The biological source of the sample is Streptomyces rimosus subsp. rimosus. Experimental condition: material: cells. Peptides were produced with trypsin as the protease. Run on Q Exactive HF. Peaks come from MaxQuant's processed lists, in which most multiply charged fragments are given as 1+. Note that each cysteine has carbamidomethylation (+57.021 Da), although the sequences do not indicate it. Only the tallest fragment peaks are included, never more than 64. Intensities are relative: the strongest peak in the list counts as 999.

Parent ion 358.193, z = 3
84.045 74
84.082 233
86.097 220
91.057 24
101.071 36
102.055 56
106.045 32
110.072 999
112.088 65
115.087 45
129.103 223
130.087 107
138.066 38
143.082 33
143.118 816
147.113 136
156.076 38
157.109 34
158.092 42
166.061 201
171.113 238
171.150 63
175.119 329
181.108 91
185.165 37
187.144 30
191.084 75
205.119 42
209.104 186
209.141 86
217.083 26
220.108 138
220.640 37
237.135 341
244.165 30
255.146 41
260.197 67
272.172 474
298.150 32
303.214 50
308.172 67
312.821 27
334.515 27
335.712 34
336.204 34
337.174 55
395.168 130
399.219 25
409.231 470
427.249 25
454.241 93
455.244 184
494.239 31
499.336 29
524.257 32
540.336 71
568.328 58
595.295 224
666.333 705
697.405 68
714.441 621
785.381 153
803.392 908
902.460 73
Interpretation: AVVHAADHPR
Certainty: firm
Explained intensity: 67%
Cleavages seen: 9 of 9
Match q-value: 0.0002
Source protein: Fatty acyl-CoA reductase (acr3, A0ABY3ZE03)
Location: 224-233
Protein's organism: Streptomyces rimosus
Order taken from the database: none
Explained peaks: 175.12 y1, 272.17 y2, 409.23 y3, 205.12 y3++, 524.26 y4, 595.30 y5, 298.15 y5++, 666.33 y6, 803.39 y7, 902.46 y8, 334.52 y9+++, 171.11 b2, 157.11 y1-H2O, 158.09 y1-NH3, 255.15 y2-NH3, 785.38 y7-H2O, 143.12 a2, 115.09 int AA-CO, 143.08 int AA, 181.11 int HA-CO, 209.10 int HA, 209.14 int VH-CO, 237.14 int VH, 308.17 int VHA, 336.20 int VVH, 395.17 int HAAD, 110.07 imm. H, 112.09 imm. R-NH3